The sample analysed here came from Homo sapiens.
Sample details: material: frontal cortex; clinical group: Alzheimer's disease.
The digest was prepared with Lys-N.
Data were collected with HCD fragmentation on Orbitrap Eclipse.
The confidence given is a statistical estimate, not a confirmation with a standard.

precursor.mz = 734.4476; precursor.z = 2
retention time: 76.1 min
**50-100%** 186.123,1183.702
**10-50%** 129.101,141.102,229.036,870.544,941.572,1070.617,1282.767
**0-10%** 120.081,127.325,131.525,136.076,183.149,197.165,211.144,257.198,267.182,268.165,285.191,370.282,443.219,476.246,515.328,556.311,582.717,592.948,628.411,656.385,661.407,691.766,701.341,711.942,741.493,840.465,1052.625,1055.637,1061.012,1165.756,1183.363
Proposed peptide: K[+57.0215]VLEAELLVLRQ [50%]; else [+57.0215]-KVLEAELLVLRQ [40%]
The peaks do not settle the modification site.
Explained peaks, assuming the first: 257.198 a2; 267.182 b2-H2O; 268.165 b2-NH3; 285.191 b2; 370.282 a3; 515.328 y4; 628.411 y5; 661.407 b11++; 741.493 y6; 870.544 y7; 941.572 y8; 1052.625 b9; 1070.617 y9; 1183.702 y10; 1282.767 y11